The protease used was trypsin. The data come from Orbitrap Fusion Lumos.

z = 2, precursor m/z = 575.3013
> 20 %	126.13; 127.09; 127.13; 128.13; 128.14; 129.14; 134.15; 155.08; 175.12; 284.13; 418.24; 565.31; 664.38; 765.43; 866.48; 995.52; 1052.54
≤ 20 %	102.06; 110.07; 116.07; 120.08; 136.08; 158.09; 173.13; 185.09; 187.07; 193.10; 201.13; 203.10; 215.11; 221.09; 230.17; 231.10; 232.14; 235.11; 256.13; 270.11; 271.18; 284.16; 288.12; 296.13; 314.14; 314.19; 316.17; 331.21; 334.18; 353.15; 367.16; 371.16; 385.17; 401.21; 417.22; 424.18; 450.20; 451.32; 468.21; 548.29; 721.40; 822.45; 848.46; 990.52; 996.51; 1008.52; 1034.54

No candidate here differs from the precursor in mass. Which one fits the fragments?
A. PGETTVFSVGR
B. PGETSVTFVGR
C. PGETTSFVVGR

Choose A, PGETTVFSVGR. Number of matched b and y ions: 13 for A, 10 for B and 11 for C.

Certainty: near certain
Interpreted peaks:
102.06,imm E
120.08,imm F
127.09,a2
155.08,b2
158.09,y1-NH3
173.13,TV-CO internal
175.12,y1
185.09,TT-H2O internal
187.07,GE internal
201.13,TV internal
203.10,TT internal
215.11,y2-NH3
231.10,ET internal
232.14,y2
235.11,FS internal
256.13,a3
270.11,GET-H2O internal
284.13,b3
288.12,GET internal
314.19,y3-NH3
316.17,VFS-H2O internal
331.21,y3
334.18,VFS internal
367.16,b4-H2O
385.17,b4
401.21,y4-NH3
418.24,y4
468.21,b5-H2O
548.29,y5-NH3
565.31,y5
664.38,y6
765.43,y7
848.46,y8-H2O
866.48,y8
995.52,y9
1034.54,y10-H2O
1052.54,y10